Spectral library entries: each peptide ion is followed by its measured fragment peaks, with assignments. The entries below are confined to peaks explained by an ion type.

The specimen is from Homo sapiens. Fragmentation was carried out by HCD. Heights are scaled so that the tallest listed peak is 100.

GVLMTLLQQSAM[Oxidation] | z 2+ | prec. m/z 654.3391
129.102 = 19.7 a2
157.097 = 17.4 b2
166.053 = 100.0 y1
173.092 = 9.4 y2-CH4SO
187.144 = 3.3 internal TL-CO
198.087 = 2.7 internal QS-H2O
215.139 = 5.7 internal TL
216.098 = 5.2 internal QS
217.136 = 5.3 internal LM-CO
233.095 = 4.4 internal MT
237.090 = 38.4 y2
242.150 = 13.2 internal LQ
245.132 = 4.6 internal LM
257.124 = 13.3 internal QQ
269.123 = 2.9 internal QSA-H2O
270.181 = 63.3 b3
287.136 = 4.3 internal QSA
324.122 = 22.4 y3
326.147 = 4.1 internal QQS-H2O
328.168 = 13.2 internal LMT-H2O
328.222 = 3.7 internal TLL
344.155 = 4.3 internal QQS
346.178 = 9.4 internal LMT
355.233 = 3.6 internal LLQ
370.208 = 10.9 internal LQQ
401.221 = 5.0 b4
415.191 = 2.7 internal QQSA
434.170 = 19.0 y4-H2O
435.155 = 13.1 y4-NH3
452.181 = 28.1 y4
457.242 = 5.8 internal LQQS
459.263 = 7.1 internal LMTL
474.277 = 5.5 a5
502.268 = 9.9 b5
562.228 = 26.6 y5-H2O
580.240 = 18.0 y5
587.358 = 4.1 a6
597.338 = 20.3 b6-H2O
615.353 = 11.2 b6
675.314 = 3.1 y6-H2O
676.297 = 4.2 y6-NH3
693.320 = 15.6 y6
710.425 = 7.8 b7-H2O
728.444 = 4.7 b7
742.407 = 3.1 y7-CH4SO
806.406 = 5.1 y7
838.479 = 3.1 b8-H2O
Chance of being right: 0.99

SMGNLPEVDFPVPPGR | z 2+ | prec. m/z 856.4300
120.081 = 4.2 Imm-F
172.072 = 4.3 internal GN
175.119 = 7.3 y1
191.085 = 7.9 a2
199.108 = 3.8 internal PE-CO
200.140 = 2.6 internal NL-CO
219.080 = 9.6 b2
227.103 = 8.7 internal PE
228.135 = 3.1 internal NL
232.141 = 1.4 y2
276.102 = 2.8 b3
285.157 = 4.3 internal GNL
303.112 = 10.8 internal MGN
326.174 = 4.6 internal PEV
329.194 = 5.2 y3
372.133 = 2.1 b4-H2O
373.119 = 3.4 b4-NH3
390.144 = 14.8 b4
408.237 = 3.0 y4-H2O
409.220 = 8.6 y4-NH3
416.198 = 3.7 internal MGNL
426.246 = 64.5 y4
441.198 = 27.3 internal PEVD
475.234 = 9.5 a5
485.219 = 4.0 b5-H2O
486.203 = 10.0 b5-NH3
503.229 = 20.7 b5
525.316 = 2.2 y5
588.270 = 3.7 internal PEVDF
605.318 = 6.8 y11++
622.369 = 25.9 y6
661.859 = 1.3 y12++
769.436 = 35.8 y7
800.401 = 1.3 a8
828.398 = 3.3 b8
884.462 = 12.1 y8
983.533 = 8.6 y9
1112.570 = 3.6 y10
1192.613 = 1.3 y11-NH3
1209.629 = 100.0 y11
1286.623 = 2.4 b12
1322.711 = 4.0 y12
1323.717 = 4.1 y12 13C
1493.787 = 3.3 y14
Chance of being right: 0.99

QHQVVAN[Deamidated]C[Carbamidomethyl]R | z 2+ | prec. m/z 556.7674
110.072 = 19.4 Imm-H
175.119 = 13.0 y1
248.114 = 45.2 b2-H2O
249.098 = 68.5 b2-NH3
266.125 = 27.5 b2
376.173 = 5.8 b3-H2O
377.156 = 53.7 b3-NH3
394.182 = 6.0 b3
433.150 = 3.1 y3-NH3
450.175 = 5.4 y3
476.224 = 31.9 b4-NH3
492.736 = 21.6 y8++
521.212 = 47.7 y4
547.761 = 100.0 precursor-H2O++
575.296 = 5.6 b5-NH3
620.281 = 80.7 y5
719.349 = 76.7 y6
830.381 = 26.7 y7-NH3
847.409 = 94.0 y7
Chance of being right: 0.99

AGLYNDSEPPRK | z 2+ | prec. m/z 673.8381
129.066 = 1.2 b2
129.102 = 1.2 y1-H2O
136.076 = 27.9 Imm-Y
147.113 = 1.7 y1
214.155 = 1.7 a3
230.076 = 1.6 internal ND
242.149 = 29.1 b3
249.159 = 6.1 internal LY-CO
250.118 = 1.3 internal YN-CO
277.154 = 2.4 internal LY
278.113 = 6.6 internal YN
303.213 = 3.0 y2
334.176 = 2.0 internal GLY
351.213 = 5.7 internal PPR
377.218 = 10.3 a4
391.197 = 1.2 internal LYN
393.140 = 6.3 internal YND
400.266 = 6.3 y3
405.214 = 3.9 b4
446.150 = 1.1 internal NDSE
463.225 = 1.0 y8-NH3++
471.735 = 6.1 y8++
479.308 = 2.5 y4-H2O
480.295 = 4.7 y4-NH3
497.319 = 100.0 y4
502.229 = 3.3 b5-NH3
506.227 = 1.8 internal LYND
519.257 = 1.7 b5
544.265 = 1.6 y9-H2O++
544.756 = 4.4 y9-NH3++
553.267 = 19.5 y9++
601.297 = 1.7 y10-NH3++
608.353 = 1.7 y5-H2O
609.808 = 6.7 y10++
617.255 = 3.5 b6-NH3
626.360 = 10.8 y5
629.812 = 1.8 y11-NH3++
634.282 = 4.9 b6
638.318 = 5.5 y11++
664.831 = 5.2 precursor-H2O++
665.328 = 8.4 precursor-NH3++
695.382 = 2.1 y6-H2O
704.293 = 1.5 b7-NH3
713.392 = 38.8 y6
810.408 = 3.3 y7-H2O
822.367 = 1.1 a8
828.419 = 31.1 y7
832.345 = 2.7 b8-H2O
833.329 = 2.5 b8-NH3
850.356 = 3.1 b8
924.450 = 3.0 y8-H2O
925.438 = 10.3 y8-NH3
942.462 = 62.8 y8
1087.515 = 1.6 y9-H2O
1088.500 = 5.0 y9-NH3
1105.525 = 27.3 y9
1200.554 = 1.6 b11
Chance of being right: 0.99